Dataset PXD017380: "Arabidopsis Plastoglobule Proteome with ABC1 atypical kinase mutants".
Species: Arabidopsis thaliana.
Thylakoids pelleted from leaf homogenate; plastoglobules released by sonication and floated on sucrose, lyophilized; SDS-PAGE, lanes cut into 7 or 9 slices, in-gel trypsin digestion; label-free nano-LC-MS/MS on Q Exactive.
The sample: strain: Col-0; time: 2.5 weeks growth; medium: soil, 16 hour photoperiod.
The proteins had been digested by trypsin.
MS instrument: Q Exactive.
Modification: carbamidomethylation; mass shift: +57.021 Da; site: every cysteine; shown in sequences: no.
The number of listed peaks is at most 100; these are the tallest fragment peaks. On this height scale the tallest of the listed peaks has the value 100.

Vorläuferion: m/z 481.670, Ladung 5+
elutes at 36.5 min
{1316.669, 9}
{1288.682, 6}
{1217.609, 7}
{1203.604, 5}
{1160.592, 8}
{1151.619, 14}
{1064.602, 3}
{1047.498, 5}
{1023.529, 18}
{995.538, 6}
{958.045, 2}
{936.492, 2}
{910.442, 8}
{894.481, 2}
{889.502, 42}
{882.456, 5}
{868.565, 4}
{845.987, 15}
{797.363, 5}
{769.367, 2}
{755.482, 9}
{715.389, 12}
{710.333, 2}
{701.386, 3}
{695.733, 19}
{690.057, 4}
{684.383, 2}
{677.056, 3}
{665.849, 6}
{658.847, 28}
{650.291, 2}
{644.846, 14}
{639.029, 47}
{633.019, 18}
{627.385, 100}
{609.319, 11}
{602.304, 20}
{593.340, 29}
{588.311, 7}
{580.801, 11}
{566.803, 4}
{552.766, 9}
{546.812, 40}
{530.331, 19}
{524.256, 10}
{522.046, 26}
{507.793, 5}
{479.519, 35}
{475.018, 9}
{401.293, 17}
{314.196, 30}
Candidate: GYVGIHSSGFRDFLLKPELLR - 90%
Share of listed intensity explained: 47% | Backbone bonds with an ion: 9 of 20 | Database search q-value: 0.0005 | Neutral mass: 2403.314 Da | Order taken from the database: G1-V3, G4-I5, S8-L14, L19-R21
Fragment matches:
y3	401.293
y4	530.331
y5	627.385
y5 2+	314.196
y6	755.482
y7	868.565
y14 2+	845.987
y15 2+	889.502
y15 3+	593.340
y16 2+	958.045
y16 3+	639.029
y18 3+	695.733
b6-H2O	609.319